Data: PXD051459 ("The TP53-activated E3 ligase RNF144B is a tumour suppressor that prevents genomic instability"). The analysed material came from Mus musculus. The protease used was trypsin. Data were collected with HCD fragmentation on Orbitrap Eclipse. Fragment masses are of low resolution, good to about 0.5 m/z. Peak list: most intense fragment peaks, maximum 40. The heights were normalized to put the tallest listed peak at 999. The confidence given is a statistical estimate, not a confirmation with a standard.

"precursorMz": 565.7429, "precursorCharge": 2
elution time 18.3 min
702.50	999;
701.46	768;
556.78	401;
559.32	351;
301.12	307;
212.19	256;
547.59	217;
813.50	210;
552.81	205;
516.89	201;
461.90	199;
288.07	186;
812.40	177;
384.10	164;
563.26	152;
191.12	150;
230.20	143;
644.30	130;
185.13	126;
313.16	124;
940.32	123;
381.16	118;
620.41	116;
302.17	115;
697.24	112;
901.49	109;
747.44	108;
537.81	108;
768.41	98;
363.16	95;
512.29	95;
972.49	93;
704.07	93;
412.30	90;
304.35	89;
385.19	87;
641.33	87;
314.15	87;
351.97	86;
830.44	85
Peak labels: y6+ 702.50, y7+ 830.44, y8+ 901.49, b2+ 230.20, b3+ 301.12, b6+ 641.33, y7-H2O+ 812.40, b2-H2O+ 212.19, b4-NH3+ 412.30, precursor-H2O++ 556.78
Sequence: QTAQDPC[+57.0215]VPD
Probability: 0.25
Observed mass: 1129.471 Da